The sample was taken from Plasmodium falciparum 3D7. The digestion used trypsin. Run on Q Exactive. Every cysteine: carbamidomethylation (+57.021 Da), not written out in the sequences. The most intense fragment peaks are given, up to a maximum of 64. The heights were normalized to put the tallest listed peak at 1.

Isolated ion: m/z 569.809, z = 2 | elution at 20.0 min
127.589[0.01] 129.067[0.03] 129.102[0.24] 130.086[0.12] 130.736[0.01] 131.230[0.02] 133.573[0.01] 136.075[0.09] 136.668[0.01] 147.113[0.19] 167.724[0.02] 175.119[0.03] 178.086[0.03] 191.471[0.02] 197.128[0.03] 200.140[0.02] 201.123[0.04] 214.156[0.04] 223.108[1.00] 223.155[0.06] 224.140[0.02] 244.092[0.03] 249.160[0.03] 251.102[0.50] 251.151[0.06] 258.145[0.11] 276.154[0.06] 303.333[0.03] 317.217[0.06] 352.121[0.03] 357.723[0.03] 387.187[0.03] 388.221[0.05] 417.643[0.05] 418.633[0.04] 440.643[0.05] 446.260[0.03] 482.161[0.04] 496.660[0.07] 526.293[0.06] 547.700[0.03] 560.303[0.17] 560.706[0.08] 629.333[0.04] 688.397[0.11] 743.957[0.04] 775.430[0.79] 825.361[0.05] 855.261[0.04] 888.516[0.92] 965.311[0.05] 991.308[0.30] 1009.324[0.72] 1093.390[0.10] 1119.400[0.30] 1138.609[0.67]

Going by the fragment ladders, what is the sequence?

Converting the precursor at m/z 569.809 (2+) to neutral mass gives 1137.603 Da.

For the y series, read from the C-terminus and start from water plus a proton (19.018):
y1 147.113: +128.095 = K
y3 317.217: +170.104 = maybe A + V, or G + L/I; order not shown
y4 446.260: +129.043 = E
y5 560.303: +114.043 = N
y6 688.397: +128.094 = K
y7 775.430: +87.033 = S
y8 888.516: +113.086 = L/I
The gap from the last y ion to the whole peptide (MH+) is 250.09, which corresponds to maybe S + Y; order not shown

These steps get as far as <250.09>LSKNE<170.104>K, leaving the gaps open. L = Leu or Ile.

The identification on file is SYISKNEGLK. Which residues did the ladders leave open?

SY weighs 250.095, for the gap of 250.09.
GL weighs 170.106, for the gap of 170.104.
The peptide's calculated mass is 1137.603 Da.

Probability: 99%
Identified fragments:
- a2, 223.11
- y8, 888.52
- y7, 775.43
- precursor, 1138.61
- b2, 251.10
- y1-H2O, 129.10
- y1, 147.11
- y5, 560.30
- y1-NH3, 130.09
- y6, 688.40
- Y immonium, 136.08
- y3, 317.22
- y9 2+, 526.29
- y7 2+, 388.22
- internal IS, 201.12
- y4, 446.26
- internal NE, 244.09